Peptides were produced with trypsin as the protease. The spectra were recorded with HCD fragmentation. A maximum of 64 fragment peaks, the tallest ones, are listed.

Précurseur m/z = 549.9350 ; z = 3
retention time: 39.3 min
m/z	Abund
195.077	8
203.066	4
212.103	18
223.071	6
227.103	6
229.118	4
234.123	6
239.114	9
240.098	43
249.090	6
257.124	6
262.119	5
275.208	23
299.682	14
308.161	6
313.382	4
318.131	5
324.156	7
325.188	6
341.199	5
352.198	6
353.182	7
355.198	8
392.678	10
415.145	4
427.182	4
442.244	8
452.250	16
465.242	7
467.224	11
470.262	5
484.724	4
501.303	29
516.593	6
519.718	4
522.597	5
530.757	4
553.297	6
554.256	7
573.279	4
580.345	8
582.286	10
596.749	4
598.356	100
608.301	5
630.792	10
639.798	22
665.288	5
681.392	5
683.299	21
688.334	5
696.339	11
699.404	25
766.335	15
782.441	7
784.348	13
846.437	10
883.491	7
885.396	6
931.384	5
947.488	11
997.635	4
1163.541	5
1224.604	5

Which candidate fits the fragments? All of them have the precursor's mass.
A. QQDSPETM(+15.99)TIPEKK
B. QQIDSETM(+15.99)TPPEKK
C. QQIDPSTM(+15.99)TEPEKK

Option B, QQIDSETM(+15.99)TPPEKK. b and y ions that find a matching peak: 4 for A, 11 for B and 7 for C.

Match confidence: 99%
Fragment matches:
internal-DS	203.066
internal-PE	227.103
internal-ID	229.118
b2-H2O	239.114
b2-NH3	240.098
internal-TM(+15.99)	249.090
b2	257.124
y2	275.208
y5++	299.682
internal-SET	318.131
internal-PPE	324.156
y6-H2O++	341.199
b3-H2O	352.198
b3-NH3	353.182
internal-PEK	355.198
internal-PPEK	452.250
y8-H2O++	465.242
b4-H2O	467.224
y4	501.303
b5-H2O	554.256
y10-H2O++	573.279
y5-H2O	580.345
y10++	582.286
y5	598.356
y11-H2O++	630.792
y11++	639.798
y6-H2O	681.392
b6-H2O	683.299
y12++	696.339
y6	699.404
y7-CH4SO	782.441
b7-H2O	784.348
y7	846.437
y8-CH4SO	883.491
b8-CH4SO	885.396
b8-H2O	931.384
y8	947.488